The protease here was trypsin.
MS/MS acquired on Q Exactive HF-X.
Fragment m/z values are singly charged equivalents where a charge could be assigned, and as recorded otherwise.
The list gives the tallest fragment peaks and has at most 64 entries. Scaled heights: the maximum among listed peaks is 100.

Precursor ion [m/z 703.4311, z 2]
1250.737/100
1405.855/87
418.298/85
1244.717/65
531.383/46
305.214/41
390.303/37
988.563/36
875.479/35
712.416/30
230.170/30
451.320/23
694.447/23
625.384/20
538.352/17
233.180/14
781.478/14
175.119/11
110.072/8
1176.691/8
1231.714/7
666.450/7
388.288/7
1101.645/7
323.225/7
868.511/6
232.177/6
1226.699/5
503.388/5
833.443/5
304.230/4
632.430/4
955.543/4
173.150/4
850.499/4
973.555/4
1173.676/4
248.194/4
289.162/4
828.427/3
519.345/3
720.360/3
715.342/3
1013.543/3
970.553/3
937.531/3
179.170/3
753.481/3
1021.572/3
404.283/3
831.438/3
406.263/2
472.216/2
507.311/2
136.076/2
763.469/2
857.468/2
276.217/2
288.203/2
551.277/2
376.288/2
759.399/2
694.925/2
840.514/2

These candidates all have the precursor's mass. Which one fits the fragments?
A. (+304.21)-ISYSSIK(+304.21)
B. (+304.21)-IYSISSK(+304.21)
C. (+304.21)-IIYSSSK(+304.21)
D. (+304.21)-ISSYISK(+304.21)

(+304.21)-IIYSSSK(+304.21) (C).

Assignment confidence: confident
Annotated peaks: 136.076 -> imm Y, 305.214 -> whole tag, 390.303 -> a(1), 418.298 -> b(1), 451.320 -> y(1), 503.388 -> a(2), 531.383 -> b(2), 538.352 -> y(2), 625.384 -> y(3), 666.450 -> a(3), 694.447 -> b(3), 712.416 -> y(4), 753.481 -> a(4), 763.469 -> b(4)-H2O, 781.478 -> b(4), 840.514 -> a(5), 850.499 -> b(5)-H2O, 857.468 -> y(5)-H2O, 868.511 -> b(5), 875.479 -> y(5), 937.531 -> b(6)-H2O, 955.543 -> b(6), 970.553 -> y(6)-H2O, 988.563 -> y(6), 1405.855 -> parent